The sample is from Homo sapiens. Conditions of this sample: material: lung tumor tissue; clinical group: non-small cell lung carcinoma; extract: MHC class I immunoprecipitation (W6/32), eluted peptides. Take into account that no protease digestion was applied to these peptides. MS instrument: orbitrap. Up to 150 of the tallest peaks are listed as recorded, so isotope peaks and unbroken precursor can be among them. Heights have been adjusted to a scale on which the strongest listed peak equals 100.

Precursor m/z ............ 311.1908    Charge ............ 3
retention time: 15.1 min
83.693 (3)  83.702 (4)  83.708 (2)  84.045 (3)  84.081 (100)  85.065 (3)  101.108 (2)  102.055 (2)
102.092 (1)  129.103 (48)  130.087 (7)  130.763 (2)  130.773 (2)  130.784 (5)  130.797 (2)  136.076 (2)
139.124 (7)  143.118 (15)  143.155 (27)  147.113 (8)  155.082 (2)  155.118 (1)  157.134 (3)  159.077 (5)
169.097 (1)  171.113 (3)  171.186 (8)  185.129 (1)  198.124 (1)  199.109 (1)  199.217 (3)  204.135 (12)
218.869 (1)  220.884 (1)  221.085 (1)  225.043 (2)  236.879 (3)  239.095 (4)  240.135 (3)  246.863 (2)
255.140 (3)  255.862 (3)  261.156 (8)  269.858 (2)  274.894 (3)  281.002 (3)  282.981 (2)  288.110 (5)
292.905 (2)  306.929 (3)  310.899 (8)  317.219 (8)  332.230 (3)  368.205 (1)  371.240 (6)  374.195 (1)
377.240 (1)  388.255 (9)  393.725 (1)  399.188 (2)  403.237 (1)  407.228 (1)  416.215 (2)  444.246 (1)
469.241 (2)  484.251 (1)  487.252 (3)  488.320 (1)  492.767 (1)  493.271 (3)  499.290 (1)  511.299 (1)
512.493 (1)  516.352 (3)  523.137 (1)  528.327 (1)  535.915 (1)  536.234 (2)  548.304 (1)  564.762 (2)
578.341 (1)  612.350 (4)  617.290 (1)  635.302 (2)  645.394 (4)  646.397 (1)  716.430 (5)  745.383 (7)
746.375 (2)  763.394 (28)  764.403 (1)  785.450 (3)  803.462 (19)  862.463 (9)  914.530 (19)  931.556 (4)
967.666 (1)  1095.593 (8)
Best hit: KSAEKALGK, 0.99
Precursor error: +0.8 ppm
Explained intensity: 46%
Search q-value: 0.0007
Protein: Replication termination factor 2 (RTF2, Q9BY42)
Position in protein: 69-77
Order not shown by the fragments: none
Fragment assignments: 147.11 -> y1; 204.14 -> y2; 317.22 -> y3; 388.26 -> y4; 516.35 -> y5; 645.39 -> y6; 716.43 -> y7; 803.46 -> y8; 416.22 -> b4; 785.45 -> b8; 129.10 -> y1-18; 130.09 -> y1-17; 393.73 -> y8-17^2; 198.12 -> b2-18; 199.11 -> b2-17; 399.19 -> b4-17; 101.11 -> a1; 931.56 -> prec; 84.05 -> immonium E-18; 84.08 -> immonium K-17; 102.06 -> immonium E; 646.40 -> y6 13C